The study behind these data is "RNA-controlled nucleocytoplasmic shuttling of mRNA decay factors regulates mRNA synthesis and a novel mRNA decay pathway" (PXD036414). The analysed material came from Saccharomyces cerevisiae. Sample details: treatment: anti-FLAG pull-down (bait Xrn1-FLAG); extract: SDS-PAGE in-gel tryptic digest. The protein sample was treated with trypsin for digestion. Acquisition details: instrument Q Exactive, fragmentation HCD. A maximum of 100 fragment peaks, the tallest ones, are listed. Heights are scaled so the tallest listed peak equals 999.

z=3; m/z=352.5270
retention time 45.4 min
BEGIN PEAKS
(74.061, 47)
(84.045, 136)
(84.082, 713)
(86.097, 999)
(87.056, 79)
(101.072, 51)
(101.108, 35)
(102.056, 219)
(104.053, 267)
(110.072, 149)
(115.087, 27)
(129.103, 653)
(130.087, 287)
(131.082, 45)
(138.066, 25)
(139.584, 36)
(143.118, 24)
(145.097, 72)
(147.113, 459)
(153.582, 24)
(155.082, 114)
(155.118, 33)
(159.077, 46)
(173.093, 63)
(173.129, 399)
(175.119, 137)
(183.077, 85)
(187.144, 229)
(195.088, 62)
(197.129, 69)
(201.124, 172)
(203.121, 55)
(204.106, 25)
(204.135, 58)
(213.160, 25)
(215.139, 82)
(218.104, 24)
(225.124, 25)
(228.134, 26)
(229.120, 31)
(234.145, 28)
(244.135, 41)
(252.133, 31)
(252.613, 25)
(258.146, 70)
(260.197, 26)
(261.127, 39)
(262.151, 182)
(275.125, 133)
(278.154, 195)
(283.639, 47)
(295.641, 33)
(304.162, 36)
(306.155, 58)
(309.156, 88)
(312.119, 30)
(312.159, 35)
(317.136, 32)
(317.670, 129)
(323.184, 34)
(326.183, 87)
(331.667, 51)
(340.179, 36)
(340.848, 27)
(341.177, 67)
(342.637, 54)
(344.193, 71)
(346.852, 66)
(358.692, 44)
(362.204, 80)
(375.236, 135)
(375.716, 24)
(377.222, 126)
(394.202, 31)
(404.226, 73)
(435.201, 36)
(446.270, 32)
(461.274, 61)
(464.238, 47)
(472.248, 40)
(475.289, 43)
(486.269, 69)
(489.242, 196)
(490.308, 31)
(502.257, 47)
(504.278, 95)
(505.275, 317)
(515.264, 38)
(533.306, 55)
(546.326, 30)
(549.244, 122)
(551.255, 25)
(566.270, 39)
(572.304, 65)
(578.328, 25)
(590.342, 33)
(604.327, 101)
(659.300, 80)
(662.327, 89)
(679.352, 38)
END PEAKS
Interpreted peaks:
y1++	74.061
immonium E-H2O	84.045
immonium K-NH3	84.082
immonium L/I	86.097
immonium N	87.056
a1	101.108
immonium E	102.056
immonium M	104.053
immonium H	110.072
y1-H2O	129.103
y1-NH3	130.087
y1	147.113
b3-NH3++	153.582
b4-NH3++	218.104
y2-NH3	261.127
b5-NH3++	275.125
y2	278.154
b5++	283.639
b3-NH3	306.155
b3	323.184
b6-NH3++	331.667
b6++	340.179
parent-NH3+++	346.852
y6-NH3++	358.692
y3	377.222
b4-NH3	435.201
y8++	464.238
y4	490.308
b5-NH3	549.244
b5	566.270
b6-NH3	662.327
b6	679.352
Candidate peptides:
1) KGHENIVMK - 99%
Modifications: none | Molecular formula: C45H78N14O13S | Calculated monoisotopic mass: 1054.5593 Da | Intensity explained: 53% | Cleavages seen: 6 of 8 | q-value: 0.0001 | Protein: Sister chromatid cohesion protein PDS5 (PDS5, Q04264) | Neutral mass: 1054.559 Da | Residues the ladder does not order: G2-H3, E4-N5